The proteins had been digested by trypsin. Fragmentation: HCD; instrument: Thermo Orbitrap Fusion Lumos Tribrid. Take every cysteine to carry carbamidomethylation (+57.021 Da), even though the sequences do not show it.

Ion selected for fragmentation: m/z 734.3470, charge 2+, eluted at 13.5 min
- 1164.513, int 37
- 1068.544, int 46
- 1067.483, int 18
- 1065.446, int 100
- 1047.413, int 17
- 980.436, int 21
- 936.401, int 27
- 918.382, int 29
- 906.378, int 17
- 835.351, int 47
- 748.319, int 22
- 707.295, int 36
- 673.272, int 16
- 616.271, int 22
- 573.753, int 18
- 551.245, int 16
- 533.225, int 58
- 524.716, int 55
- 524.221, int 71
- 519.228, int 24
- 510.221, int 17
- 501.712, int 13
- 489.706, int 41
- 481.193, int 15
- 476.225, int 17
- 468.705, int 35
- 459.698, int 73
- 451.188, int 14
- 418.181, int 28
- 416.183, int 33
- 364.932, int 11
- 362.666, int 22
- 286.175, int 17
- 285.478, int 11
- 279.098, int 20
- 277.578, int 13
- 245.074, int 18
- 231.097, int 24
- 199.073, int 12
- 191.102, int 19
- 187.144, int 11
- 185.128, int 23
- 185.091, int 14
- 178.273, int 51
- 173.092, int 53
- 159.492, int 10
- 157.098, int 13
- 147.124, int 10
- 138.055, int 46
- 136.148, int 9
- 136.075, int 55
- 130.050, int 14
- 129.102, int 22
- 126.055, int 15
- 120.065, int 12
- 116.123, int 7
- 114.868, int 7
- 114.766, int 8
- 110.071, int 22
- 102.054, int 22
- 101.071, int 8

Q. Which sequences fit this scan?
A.
1) SPGPHCAQTEVIAT: 99%

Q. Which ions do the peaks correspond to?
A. 120.065 is y1 +T | 191.102 is y2 +A | 185.091 is b2 +SP | 476.225 is b5 +GPH | 707.295 is b7 +CA | 835.351 is b8 +Q | 418.181 is b8++ | 936.401 is b9 +T | 468.705 is b9++ | 1065.446 is b10 +E | 533.225 is b10++ | 1164.513 is b11 +V | 102.054 is y1-H2O | 173.092 is y2-H2O | 286.175 is y3-H2O | 918.382 is b9-H2O | 459.698 is b9-H2O++ | 524.221 is b10-H2O++ | 524.716 is b10-NH3++ | 573.753 is b11-H2O++ | 157.098 is a2 | 185.128 is int(IA) | 231.097 is int(TE) | 101.071 is Imm-Q | 110.071 is Imm-H